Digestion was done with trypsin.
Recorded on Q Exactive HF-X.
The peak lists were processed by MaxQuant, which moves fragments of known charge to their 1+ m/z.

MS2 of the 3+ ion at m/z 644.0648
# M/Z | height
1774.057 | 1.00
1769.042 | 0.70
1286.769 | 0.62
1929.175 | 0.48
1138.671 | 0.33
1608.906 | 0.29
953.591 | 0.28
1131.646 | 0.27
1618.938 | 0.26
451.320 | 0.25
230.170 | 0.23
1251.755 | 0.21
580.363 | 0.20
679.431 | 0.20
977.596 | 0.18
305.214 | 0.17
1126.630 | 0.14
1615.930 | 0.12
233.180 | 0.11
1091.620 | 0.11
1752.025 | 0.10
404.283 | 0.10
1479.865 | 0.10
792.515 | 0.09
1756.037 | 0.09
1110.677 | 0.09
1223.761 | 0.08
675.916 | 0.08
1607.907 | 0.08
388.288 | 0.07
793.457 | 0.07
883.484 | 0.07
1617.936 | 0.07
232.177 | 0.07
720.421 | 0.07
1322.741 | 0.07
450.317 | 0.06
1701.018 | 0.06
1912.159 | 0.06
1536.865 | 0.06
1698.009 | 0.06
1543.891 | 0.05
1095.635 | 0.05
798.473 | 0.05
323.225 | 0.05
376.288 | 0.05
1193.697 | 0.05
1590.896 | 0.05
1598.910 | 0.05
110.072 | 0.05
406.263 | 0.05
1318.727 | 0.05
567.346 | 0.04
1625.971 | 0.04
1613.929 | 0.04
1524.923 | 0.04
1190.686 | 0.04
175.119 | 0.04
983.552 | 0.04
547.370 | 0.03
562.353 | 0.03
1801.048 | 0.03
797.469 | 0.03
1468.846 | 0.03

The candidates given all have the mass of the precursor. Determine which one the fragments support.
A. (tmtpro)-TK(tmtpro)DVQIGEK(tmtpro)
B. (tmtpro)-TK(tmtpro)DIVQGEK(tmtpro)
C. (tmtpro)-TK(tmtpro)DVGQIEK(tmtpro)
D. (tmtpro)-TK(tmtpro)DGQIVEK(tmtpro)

Which one? D, (tmtpro)-TK(tmtpro)DGQIVEK(tmtpro).

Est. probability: 99%
Fragment matches: 1138.671 -> b5, 953.591 -> b3, 451.320 -> y1, 1251.755 -> b6, 580.363 -> y2, 679.431 -> y3, 977.596 -> y6, 305.214 -> cleaved tag, 1479.865 -> b8, 792.515 -> y4, 1110.677 -> a5, 1223.761 -> a6, 675.916 -> b7 2+, 406.263 -> b1, 1524.923 -> y8, 562.353 -> y2-H2O